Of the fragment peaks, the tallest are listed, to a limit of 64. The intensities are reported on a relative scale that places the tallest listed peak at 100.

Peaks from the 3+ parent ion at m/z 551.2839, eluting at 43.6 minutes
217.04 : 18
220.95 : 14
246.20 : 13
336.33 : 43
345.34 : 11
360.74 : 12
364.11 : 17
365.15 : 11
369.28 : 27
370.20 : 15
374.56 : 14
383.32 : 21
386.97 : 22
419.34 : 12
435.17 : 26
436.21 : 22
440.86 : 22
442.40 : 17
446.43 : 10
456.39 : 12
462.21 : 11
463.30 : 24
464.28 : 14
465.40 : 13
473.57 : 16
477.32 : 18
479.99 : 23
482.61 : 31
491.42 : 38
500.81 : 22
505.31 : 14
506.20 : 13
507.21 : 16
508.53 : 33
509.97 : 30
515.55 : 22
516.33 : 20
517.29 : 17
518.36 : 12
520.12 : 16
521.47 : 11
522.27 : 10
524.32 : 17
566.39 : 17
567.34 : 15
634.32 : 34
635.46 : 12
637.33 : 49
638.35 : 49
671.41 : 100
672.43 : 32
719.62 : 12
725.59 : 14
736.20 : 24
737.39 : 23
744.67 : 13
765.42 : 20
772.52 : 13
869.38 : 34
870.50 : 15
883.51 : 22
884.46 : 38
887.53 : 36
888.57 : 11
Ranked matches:
1) YKDNLMDTPTNIVK (99%)
Modifications: none
Calculated monoisotopic mass: 1650.8287 Da
Precursor mass error: +0.7 ppm
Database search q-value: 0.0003
Protein: Thioredoxin-like fold domain-containing protein (TCDM_06958, V5DBK9)
Observed mass: 1650.830 Da
Order taken from the database: Y1-N4, P9-I12, V13-K14
Fragment annotation: 246.20 = y2 | 336.33 = y6++ | 383.32 = b6++ | 386.97 = y7++ | 440.86 = b7++ | 491.42 = b8++ | 509.97 = y9++ | 566.39 = y10++ | 634.32 = b5 | 635.46 = b5 iso1 | 638.35 = b11-H2O++ | 671.41 = y6 | 672.43 = y6 iso1 | 765.42 = b6 | 772.52 = y7 | 887.53 = y8 | 888.57 = y8 iso1

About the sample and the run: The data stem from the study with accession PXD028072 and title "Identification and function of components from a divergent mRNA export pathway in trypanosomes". Origin (species): Trypanosoma cruzi Dm28c. The sample: strain: Dm28c; genotype: wild type. The sample was digested using trypsin. Instrument used: LTQ Orbitrap XL ETD. MS2 resolution: low (0.5 m/z tolerance).